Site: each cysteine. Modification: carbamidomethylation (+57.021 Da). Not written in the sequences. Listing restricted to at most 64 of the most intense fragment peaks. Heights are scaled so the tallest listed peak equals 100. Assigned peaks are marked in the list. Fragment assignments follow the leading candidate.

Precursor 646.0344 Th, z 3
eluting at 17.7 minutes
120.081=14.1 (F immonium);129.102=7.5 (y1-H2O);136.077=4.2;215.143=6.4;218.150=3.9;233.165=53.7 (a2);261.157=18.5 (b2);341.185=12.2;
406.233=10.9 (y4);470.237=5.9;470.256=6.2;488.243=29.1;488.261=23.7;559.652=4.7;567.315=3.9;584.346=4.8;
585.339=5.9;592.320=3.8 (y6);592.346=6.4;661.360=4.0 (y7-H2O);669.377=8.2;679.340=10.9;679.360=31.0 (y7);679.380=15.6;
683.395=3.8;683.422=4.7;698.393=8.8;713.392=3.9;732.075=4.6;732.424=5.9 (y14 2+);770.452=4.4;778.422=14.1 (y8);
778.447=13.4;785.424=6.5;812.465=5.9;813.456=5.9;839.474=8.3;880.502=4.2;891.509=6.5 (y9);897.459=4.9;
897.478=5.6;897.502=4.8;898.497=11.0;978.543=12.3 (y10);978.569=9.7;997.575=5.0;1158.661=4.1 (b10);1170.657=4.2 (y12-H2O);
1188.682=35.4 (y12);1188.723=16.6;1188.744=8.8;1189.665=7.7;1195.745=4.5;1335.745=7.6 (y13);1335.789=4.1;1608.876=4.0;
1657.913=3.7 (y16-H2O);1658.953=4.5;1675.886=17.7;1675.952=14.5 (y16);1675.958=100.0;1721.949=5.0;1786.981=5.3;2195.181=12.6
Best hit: FIPDKFPISLVSSVATSK
Certainty: 0.99
Mods: none
Elemental formula: C91H146N20O26
Calculated mass: 1935.0717 Da
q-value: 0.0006
Stretches of unproven order: F1-I2, P3-D4, P7-I8, S13-V14, A15-K18

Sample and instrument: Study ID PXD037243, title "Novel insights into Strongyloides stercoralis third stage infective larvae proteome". Material from Strongyloides stercoralis was analysed. The study characterises the proteome of Strongyloides stercoralis infective third-stage larvae (iL3) cultured from the stool of an infected person. Identified proteins were annotated by GO and InterPro terms and screened for low homology and predicted B-cell epitopes to propose serodiagnostic candidates. There is no comparison between conditions. For digestion, trypsin was used. Mass spectrometer used: TripleTOF 5600.